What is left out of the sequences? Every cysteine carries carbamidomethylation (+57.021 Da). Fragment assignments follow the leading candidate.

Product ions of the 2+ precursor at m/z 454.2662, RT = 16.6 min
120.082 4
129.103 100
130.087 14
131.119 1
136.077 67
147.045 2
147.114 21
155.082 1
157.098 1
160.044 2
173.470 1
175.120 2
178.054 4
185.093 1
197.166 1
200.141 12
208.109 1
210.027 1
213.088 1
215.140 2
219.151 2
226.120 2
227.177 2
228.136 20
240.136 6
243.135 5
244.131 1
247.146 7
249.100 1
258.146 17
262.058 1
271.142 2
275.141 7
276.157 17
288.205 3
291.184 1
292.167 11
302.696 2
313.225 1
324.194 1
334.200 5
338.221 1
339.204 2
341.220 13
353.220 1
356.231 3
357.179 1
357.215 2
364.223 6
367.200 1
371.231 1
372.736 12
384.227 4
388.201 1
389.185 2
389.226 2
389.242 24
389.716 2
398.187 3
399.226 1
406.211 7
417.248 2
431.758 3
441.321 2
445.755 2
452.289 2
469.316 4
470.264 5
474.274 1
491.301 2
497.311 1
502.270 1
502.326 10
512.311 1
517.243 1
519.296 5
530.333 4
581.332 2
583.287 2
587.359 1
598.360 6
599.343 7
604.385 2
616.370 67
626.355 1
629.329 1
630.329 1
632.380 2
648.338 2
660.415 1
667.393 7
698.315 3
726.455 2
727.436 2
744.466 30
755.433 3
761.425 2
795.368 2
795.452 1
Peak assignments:
mz,ion
129.103,y(1)-H2O+
130.087,y(1)-NH3+
136.077,Y immonium
147.114,y(1)+
200.141,int. NI-CO
215.140,int. LE-CO
227.177,int. IL
228.136,int. NI
243.135,int. LE
258.146,y(2)-H2O+
275.141,b(2)-NH3+
276.157,y(2)+
292.167,b(2)+
341.220,int. NIL
356.231,int. KNI
364.223,y(6)-NH3++
371.231,y(3)-H2O+
372.736,y(6)++
388.201,b(3)-H2O+
389.185,b(3)-NH3+
389.242,y(3)+
406.211,b(3)+
445.755,precursor-NH3++
469.316,int. KNIL
470.264,int. NILE
491.301,a(4)+
502.270,b(4)-NH3+
502.326,y(4)+
519.296,b(4)+
598.360,y(5)-H2O+
599.343,y(5)-NH3+
604.385,a(5)+
616.370,y(5)+
632.380,b(5)+
726.455,y(6)-H2O+
727.436,y(6)-NH3+
744.466,y(6)+
761.425,b(6)+
Call: YKNILEK
Est. probability: 90%
Other possibilities: none found
Modifications: none; Theoretical neutral mass: 906.5175 Da; Error: +0.4 ppm; Explained intensity: 81%

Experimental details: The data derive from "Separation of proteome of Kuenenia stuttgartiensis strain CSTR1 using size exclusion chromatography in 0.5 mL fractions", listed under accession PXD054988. Taxonomy: Candidatus Kuenenia stuttgartensis. Sample details: run type: fraction series; strain: CSTR1; material: cell extract; extract: size exclusion fraction F3 (0.5 mL); fraction: F3. Proteolytic enzyme: trypsin. MS instrument: Orbitrap Fusion | fragmentation: HCD.